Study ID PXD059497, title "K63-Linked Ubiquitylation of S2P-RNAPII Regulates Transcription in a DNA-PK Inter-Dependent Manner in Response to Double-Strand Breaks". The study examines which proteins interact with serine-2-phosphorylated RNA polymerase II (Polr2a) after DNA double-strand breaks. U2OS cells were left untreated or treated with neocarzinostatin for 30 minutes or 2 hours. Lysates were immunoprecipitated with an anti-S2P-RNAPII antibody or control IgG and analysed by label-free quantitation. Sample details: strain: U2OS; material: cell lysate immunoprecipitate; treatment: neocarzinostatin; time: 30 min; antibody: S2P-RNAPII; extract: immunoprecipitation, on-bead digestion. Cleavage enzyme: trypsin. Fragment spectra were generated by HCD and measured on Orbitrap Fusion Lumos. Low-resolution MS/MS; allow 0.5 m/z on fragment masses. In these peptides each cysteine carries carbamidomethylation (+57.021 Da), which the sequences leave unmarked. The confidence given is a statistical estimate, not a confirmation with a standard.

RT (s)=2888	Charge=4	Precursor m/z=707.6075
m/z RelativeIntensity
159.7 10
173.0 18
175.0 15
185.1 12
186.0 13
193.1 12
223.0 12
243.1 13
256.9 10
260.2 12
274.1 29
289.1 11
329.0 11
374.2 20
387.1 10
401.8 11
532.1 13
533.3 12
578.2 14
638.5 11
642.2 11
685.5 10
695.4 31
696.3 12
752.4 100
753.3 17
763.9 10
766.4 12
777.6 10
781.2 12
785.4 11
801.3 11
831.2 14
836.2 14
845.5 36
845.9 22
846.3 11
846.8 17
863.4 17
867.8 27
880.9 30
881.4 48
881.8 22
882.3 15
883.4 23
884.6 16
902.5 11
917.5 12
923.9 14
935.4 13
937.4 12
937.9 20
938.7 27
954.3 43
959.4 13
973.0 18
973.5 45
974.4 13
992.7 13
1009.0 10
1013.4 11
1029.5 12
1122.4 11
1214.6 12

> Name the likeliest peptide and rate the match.
ICQEEKEKRPDLYALAMGYSGQLK [0.99]

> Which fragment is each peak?
260.2 [y2]; 695.4 [y6]; 752.4 [y7]; 883.4 [y8]; 954.3 [y9]; 274.1 [b2]; 917.5 [b7]; 763.9 [b12^2]; 845.5 [b13^2]; 881.4 [b14^2]; 973.0 [b16^2]; 243.1 [y2-17]; 1029.5 [b17-18^2]; 374.2 [a3]; 642.2 [b5-18 or y12-18^2]; 766.4 [y20^3 or b19^3]; 937.4 [y9-17 or b15^2]; 696.3 [y6 M+1]; 753.3 [y7 M+1]; 884.6 [y8 M+1]

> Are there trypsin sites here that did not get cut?
The count is 2, after K6 and K8.

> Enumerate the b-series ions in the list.
b2, b7, b12, b13, b14 and b16.

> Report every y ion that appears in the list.
y2, y6, y7, y8 and y9.